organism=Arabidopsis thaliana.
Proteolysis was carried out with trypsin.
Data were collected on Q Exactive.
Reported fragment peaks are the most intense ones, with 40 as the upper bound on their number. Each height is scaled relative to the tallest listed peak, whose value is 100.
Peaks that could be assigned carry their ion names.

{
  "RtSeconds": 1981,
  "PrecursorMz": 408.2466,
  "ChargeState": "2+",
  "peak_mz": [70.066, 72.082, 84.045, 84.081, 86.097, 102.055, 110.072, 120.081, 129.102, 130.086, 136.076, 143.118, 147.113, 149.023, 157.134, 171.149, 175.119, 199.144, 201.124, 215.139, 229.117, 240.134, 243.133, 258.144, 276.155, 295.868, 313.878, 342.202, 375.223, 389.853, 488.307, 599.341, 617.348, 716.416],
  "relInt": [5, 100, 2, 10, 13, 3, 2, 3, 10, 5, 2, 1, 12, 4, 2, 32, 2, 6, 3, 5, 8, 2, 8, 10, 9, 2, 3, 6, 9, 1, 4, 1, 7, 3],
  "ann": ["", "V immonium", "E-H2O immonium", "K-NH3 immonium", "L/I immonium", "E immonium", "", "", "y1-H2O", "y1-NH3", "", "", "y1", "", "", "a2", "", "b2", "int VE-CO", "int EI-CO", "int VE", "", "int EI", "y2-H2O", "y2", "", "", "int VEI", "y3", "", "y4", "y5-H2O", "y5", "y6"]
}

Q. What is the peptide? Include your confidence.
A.
  VVEIVEK	near certain